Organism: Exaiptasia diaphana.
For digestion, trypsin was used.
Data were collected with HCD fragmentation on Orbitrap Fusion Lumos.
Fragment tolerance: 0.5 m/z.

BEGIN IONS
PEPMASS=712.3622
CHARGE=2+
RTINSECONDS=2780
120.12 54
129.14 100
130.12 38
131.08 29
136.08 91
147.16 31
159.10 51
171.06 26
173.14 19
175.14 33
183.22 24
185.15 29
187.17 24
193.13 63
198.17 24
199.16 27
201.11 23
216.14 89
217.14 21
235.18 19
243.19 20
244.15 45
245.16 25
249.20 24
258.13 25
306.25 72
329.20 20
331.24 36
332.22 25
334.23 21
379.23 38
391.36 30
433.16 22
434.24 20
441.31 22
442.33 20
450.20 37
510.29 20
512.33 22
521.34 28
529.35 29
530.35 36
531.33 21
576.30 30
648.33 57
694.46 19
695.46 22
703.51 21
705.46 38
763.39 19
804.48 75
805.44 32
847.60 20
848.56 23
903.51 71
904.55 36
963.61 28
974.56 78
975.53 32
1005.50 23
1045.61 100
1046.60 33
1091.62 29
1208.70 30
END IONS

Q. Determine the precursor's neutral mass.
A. It comes to 1422.710 Da, via (m/z − 1.00728) × 2.

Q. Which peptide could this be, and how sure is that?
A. (cam)-TGYAAVVENLSSR, strong, 90%

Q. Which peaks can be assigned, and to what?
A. 1045.61 (y10) | 136.08 (immonium Y) | 216.14 (b2) | 974.56 (y9) | 804.48 (y7) | 903.51 (y8) | 159.10 (b1) | 705.46 (y6) | 379.23 (b3) | 450.20 (b4) | 904.55 (y8 iso1) | 1046.60 (y10 iso1) | 175.14 (y1) | 975.53 (y9 iso1) | 805.44 (y7 iso1) | 1208.70 (y11) | 576.30 (y5) | 521.34 (b5) | 198.17 (b2-H2O) | 848.56 (b8) | 433.16 (b4-NH3) | 703.51 (precursor-H2O++)

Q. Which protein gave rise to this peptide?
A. RRM domain-containing protein (A0A913WV38), residues 120 to 132 (other genes whose proteins hold it: 1).

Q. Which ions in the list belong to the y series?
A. y1, y5, y6, y7, y8, y9, y10 and y11.